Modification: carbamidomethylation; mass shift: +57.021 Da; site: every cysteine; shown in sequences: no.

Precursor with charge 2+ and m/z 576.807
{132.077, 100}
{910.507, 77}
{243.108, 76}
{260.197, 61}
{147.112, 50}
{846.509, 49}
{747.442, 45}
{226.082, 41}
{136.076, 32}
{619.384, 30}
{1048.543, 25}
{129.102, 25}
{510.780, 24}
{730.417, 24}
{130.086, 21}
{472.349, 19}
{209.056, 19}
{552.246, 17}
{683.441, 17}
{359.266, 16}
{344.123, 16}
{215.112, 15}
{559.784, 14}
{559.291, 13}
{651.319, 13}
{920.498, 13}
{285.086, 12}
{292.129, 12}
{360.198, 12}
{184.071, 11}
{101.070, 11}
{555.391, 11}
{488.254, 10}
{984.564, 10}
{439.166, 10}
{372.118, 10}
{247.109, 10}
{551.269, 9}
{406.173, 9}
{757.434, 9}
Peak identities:
| m/z | ion |
|---|---|
| 910.507 | y7 |
| 243.108 | b2 |
| 260.197 | y2 |
| 147.112 | y1 |
| 846.509 | y7-CH4SO |
| 747.442 | y6 |
| 226.082 | b2-NH3 |
| 136.076 | Y immonium |
| 619.384 | y5 |
| 129.102 | y1-H2O |
| 730.417 | y6-NH3 |
| 130.086 | y1-NH3 |
| 472.349 | y4 |
| 552.246 | internal YQM(+15.99)L |
| 683.441 | y6-CH4SO |
| 359.266 | y3 |
| 215.112 | a2 |
| 292.129 | internal QY |
| 360.198 | internal M(+15.99)LV |
| 101.070 | Q immonium |
| 488.254 | internal QM(+15.99)LV |
| 439.166 | internal YQM(+15.99) |
| 406.173 | b3 |
Peptide matches:
1) NQYQM(+15.99)LVLK (99%)
Share of listed intensity explained: 68%
Bond coverage: 7 of 8
Protein: Nesprin-2 (SYNE2, Q8WXH0)
Precursor neutral mass: 1151.599 Da

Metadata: The sample is from Homo sapiens. The peptides result from digestion with trypsin. The spectra were recorded with HCD fragmentation.